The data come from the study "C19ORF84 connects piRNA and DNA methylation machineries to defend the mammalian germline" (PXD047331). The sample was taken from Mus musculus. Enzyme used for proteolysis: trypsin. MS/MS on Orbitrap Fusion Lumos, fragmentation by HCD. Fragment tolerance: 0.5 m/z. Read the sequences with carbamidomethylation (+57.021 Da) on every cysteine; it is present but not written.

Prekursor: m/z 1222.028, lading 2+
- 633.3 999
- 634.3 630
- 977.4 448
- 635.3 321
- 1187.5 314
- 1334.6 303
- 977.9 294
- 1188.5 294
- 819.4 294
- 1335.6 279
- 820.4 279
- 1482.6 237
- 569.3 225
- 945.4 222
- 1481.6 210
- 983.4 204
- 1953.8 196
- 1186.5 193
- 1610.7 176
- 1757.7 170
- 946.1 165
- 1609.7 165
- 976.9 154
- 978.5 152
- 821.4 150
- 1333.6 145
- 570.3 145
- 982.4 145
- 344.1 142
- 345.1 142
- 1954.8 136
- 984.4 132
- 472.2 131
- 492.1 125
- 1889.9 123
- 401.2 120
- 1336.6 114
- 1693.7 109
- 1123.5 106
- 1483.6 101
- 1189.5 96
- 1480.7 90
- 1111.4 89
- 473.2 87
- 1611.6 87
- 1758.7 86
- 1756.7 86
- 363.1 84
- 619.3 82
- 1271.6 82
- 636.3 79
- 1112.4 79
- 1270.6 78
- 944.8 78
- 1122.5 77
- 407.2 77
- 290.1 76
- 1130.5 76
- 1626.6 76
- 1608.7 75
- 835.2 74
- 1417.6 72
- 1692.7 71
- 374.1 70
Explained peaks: y3 = 407.2, y5 = 633.3, y6 = 819.4, y7 = 982.4, y9 = 1186.5, y10 = 1333.6, y11 = 1480.7, y12 = 1608.7, y15++ = 976.9, b3 = 363.1, b4 = 492.1, b7 = 835.2, b3-H2O = 345.1, b8-H2O = 945.4, b8-NH3 = 946.1, b15-H2O = 1889.9
Call: DSCEPVM(+15.99)QFFGFYWPEM(+15.99)LK, high
Modifications: oxidation on M7 and oxidation on M17
Chemical formula: C113H155N23O32S3
Intensity explained: 28%
Bond coverage: 10 of 18
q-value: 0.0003
Protein match: Secreted frizzled-related protein 1 (Sfrp1, Q8C4U3)
Location: 138-156
Taxon: Mus musculus
Order not shown by the fragments: D1-C3, P5-M7, G11-F12, P15-E16, M17-K19